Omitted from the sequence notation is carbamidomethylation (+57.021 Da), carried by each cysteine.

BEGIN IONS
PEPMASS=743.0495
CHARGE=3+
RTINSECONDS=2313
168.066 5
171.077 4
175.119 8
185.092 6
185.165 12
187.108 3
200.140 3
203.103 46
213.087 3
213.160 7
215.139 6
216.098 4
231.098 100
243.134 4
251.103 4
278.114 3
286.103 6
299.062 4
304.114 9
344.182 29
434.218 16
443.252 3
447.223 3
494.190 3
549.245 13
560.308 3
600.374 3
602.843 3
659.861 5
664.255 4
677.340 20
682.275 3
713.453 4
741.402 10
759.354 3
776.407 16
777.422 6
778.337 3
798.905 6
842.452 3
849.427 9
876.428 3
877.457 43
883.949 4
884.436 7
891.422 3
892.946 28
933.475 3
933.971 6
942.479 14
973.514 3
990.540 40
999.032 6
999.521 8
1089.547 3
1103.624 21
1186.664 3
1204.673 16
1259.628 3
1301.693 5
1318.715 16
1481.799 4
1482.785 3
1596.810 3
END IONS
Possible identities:
#1 TEIVSTDYNTLLTVKDCVR - 0.99
Calculated mass: 2226.1202 Da; Share of listed intensity explained: 84%; Observed mass: 2226.127 Da; Order taken from the database: T1-E2, D7-Y8, C17-V18
Interpreted peaks: y1 = 175.119, y3 = 434.218, y4 = 549.245, y5 = 677.340, y6 = 776.407, y7 = 877.457, y8 = 990.540, y9 = 1103.624, y10 = 1204.673, y10(2+) = 602.843, y11 = 1318.715, y11(2+) = 659.861, y13 = 1596.810, y13(2+) = 798.905, y14(2+) = 849.427, y15(2+) = 892.946, y16(2+) = 942.479, b2 = 231.098, b3 = 344.182, b4 = 443.252, y8-NH3 = 973.514, y10-H2O = 1186.664, y11-NH3 = 1301.693, y15-H2O(2+) = 883.949, y15-NH3(2+) = 884.436, y16-H2O(2+) = 933.475, y16-NH3(2+) = 933.971, b2-H2O = 213.087, a2 = 203.103, IV-CO internal = 185.165, VS internal = 187.108, IV internal = 213.160, TL internal = 215.139, NT internal = 216.098, EI internal = 243.134, YN internal = 278.114, STD-H2O internal = 286.103, STD internal = 304.114, TDYN internal = 494.190

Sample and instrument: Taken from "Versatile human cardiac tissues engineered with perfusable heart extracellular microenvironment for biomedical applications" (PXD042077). This one is from Sus scrofa domesticus. The sample: material: decellularized heart extracellular matrix hydrogel. Enzyme used for proteolysis: trypsin. Mass spectrometer: Q Exactive HF. Fragmentation method: HCD.